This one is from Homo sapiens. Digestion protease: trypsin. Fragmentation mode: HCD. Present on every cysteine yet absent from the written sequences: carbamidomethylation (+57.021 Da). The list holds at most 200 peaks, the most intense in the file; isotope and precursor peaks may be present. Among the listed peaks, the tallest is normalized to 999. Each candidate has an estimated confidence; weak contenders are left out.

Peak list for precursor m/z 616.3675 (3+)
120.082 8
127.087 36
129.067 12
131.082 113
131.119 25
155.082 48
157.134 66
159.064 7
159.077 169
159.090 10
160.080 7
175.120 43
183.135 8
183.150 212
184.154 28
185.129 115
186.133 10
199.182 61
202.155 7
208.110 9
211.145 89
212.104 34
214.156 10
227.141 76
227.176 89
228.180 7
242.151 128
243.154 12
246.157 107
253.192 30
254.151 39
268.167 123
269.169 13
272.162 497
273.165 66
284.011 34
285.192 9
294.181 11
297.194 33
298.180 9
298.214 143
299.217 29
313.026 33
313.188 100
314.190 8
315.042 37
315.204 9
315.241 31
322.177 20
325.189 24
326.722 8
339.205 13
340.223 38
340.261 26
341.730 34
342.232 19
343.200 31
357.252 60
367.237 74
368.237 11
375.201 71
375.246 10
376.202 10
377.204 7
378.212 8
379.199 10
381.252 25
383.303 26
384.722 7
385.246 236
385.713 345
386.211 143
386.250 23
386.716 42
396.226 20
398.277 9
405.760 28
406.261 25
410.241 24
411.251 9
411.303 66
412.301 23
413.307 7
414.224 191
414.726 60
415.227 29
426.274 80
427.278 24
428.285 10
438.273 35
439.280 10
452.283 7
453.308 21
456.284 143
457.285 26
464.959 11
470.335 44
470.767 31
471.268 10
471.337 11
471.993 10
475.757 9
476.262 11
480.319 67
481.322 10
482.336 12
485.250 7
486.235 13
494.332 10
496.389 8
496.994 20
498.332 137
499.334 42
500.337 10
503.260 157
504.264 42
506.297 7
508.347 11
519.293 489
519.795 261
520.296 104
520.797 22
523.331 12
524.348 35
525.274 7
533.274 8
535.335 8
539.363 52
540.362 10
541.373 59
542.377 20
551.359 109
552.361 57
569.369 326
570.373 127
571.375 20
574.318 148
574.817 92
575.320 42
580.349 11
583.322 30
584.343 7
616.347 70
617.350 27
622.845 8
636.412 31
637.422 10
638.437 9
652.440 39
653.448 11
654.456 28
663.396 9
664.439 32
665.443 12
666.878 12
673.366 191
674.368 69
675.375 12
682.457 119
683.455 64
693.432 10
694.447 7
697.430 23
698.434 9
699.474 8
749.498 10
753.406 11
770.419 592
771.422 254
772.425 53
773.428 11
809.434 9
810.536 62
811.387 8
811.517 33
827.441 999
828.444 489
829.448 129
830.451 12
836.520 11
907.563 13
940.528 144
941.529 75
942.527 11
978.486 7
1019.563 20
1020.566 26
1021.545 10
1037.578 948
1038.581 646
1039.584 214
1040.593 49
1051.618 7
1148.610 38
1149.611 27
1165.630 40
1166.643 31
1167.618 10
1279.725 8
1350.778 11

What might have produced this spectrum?
SALLLALQPLGPGLQEAR 0.99

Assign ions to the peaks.
int. GP-CO 127.087, a2+ 131.082, int. GP 155.082, int. AL-CO 157.134, b2+ 159.077, b2+ isotope 160.080, y1+ 175.120, int. PL-CO 183.150, int. PL-CO isotope 184.154, int. AL 185.129, int. AL isotope 186.133, int. LL-CO 199.182, int. PL 211.145, int. GPG 212.104, int. LQ-CO 214.156, int. LL 227.176, int. LL isotope 228.180, int. LQ 242.151, int. LQ isotope 243.154, y2+ 246.157, b3-H2O+ 254.151, int. PLG 268.167, int. PLG isotope 269.169, b3+ 272.162, b3+ isotope 273.165, int. ALL 298.214, int. ALL isotope 299.217, int. ALQ 313.188, int. ALQ isotope 314.190, int. LGPG 325.189, int. LQP 339.205, int. LLL 340.261, a4+ 357.252, b4-H2O+ 367.237, b4-H2O+ isotope 368.237, y3+ 375.201, y3+ isotope 376.202, b4+ 385.246, y7++ 385.713, y7++ isotope 386.211, b4+ isotope 386.250, y7++ 2nd isotope 386.716, int. QPLG 396.226, int. ALQP 410.241, y8++ 414.224, y8++ isotope 414.726, y8++ 2nd isotope 415.227, int. LALQ 426.274, int. LALQ isotope 427.278, int. LALQ 2nd isotope 428.285, a5+ 470.335, y9++ 470.767, y9++ isotope 471.268, a5+ isotope 471.337, b5-H2O+ 480.319, b5-H2O+ isotope 481.322, y4-H2O+ 485.250, y4-NH3+ 486.235, b5+ 498.332, b5+ isotope 499.334, b5+ 2nd isotope 500.337, y4+ 503.260, y4+ isotope 504.264, y10++ 519.293, y10++ isotope 519.795, y10++ 2nd isotope 520.296, y10++ 3rd isotope 520.797, a6+ 541.373, a6+ isotope 542.377, b6-H2O+ 551.359, b6-H2O+ isotope 552.361, b6+ 569.369, b6+ isotope 570.373, b6+ 2nd isotope 571.375, y11-H2O++ 574.318, y11-H2O++ isotope 574.817, y11-H2O++ 2nd isotope 575.320, y11++ 583.322, a7+ 654.456, b7-H2O+ 664.439, b7-H2O+ isotope 665.443, y6+ 673.366, y6+ isotope 674.368, y6+ 2nd isotope 675.375, b7+ 682.457, b7+ isotope 683.455, y7+ 770.419, y7+ isotope 771.422, y7+ 2nd isotope 772.425, y7+ 3rd isotope 773.428, y8-H2O+ 809.434, y8+ 827.441, y8+ isotope 828.444, y8+ 2nd isotope 829.448, y8+ 3rd isotope 830.451, b9+ 907.563, y9+ 940.528, y9+ isotope 941.529, y9+ 2nd isotope 942.527, y10-H2O+ 1019.563, y10-H2O+ isotope 1020.566, y10+ 1037.578, y10+ isotope 1038.581, y10+ 2nd isotope 1039.584, y10+ 3rd isotope 1040.593, y11-NH3+ 1148.610, y11-NH3+ isotope 1149.611, y11+ 1165.630, y11+ isotope 1166.643

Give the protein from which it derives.
Dead end protein homolog 1 (DND1, Q8IYX4), residues 152 to 169.